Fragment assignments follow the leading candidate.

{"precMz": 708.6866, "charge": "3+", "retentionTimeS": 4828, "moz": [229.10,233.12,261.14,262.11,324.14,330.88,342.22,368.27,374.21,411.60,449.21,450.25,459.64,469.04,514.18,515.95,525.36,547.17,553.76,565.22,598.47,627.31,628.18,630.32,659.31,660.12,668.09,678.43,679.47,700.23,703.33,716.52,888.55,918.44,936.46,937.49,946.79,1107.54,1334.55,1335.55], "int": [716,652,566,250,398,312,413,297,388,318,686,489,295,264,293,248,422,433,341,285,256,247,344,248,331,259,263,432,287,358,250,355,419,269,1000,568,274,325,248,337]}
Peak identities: 449.21: y4, 324.14: b3, 565.22: b6, 678.43: b7, 368.27: b8^2, 936.46: b11, 469.04: b11^2, 525.36: b12^2, 553.76: b13^2, 1334.55: b15, 668.09: b15^2, 716.52: b16^2, 547.17: b6-H2O, 918.44: b11-H2O, 459.64: b11-H2O^2, 937.49: b11 13C
Peptide call: HADPGSLGGSGLGLDPMLPYLG (prob. 0.90)
Molecular formula: C94H146N24O30S | Calculated monoisotopic mass: 2123.0357 Da | Precursor mass error: +1.0 ppm | Bonds covered: 10 of 21 | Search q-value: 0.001 | Neutral mass: 2123.038 Da | Residues whose order the peaks leave open: H1-D3, P4-S6, G9-G11, L14-D15, M17-L18, P19-G22

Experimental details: Biological source: Arabidopsis thaliana. Conditions of this sample: genotype: DCS6 overexpression (YFP tag); treatment: immunoprecipitation bait DCS6 (YFP tag). The proteins were cleaved with trypsin. Setup: Orbitrap Fusion, HCD. The fragment scans are low resolution (about ±0.5 m/z).